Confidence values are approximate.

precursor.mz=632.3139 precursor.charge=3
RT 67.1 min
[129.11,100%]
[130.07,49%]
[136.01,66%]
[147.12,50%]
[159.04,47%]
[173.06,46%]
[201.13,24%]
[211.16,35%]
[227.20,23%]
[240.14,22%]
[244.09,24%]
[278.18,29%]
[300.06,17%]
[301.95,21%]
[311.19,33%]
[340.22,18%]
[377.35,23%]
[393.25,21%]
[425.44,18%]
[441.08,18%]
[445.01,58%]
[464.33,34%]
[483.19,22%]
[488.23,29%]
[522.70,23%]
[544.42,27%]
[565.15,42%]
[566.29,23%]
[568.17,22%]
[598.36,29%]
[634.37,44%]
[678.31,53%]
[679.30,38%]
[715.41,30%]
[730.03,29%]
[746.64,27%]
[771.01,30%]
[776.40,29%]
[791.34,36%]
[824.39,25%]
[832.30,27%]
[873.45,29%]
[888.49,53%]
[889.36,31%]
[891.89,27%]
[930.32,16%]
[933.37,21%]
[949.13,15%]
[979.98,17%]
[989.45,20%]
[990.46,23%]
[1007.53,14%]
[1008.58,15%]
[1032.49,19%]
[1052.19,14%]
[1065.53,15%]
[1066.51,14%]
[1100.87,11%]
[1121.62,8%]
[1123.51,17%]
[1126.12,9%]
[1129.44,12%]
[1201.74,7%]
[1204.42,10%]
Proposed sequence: EAQEKEYEPLLTWMK (prob. 0.99)
Modifications: none | Formula: C86H131N19O27S | Calculated monoisotopic mass: 1893.9183 Da | Precursor mass error: +0.9 ppm | Explained intensity: 45% | Bond coverage: 9 of 14 | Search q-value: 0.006 | Precursor neutral mass: 1893.920 Da | Residues whose order the peaks leave open: E1-A2, Q3-E6, Y7-E8
Fragment matches: y1-H2O (129.11), imm Y (136.01), y1 (147.12), imm W (159.04), a2 (173.06), b2 (201.13), y2 (278.18), b3-H2O (311.19), b4-NH3 (441.08), y7²⁺ (445.01), y3 (464.33), y4 (565.15), b5-H2O (568.17), y5 (678.31), b6 (715.41), y6 (791.34), y7 (888.49), y7 isotope (889.36), b8-H2O (989.45), b8 (1007.53)

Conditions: The sample was prepared from Xenopus laevis. Protein cleavage by trypsin. Tandem mass spectra were obtained on Orbitrap Fusion by means of HCD fragmentation. Low-resolution MS/MS; allow 0.5 m/z on fragment masses.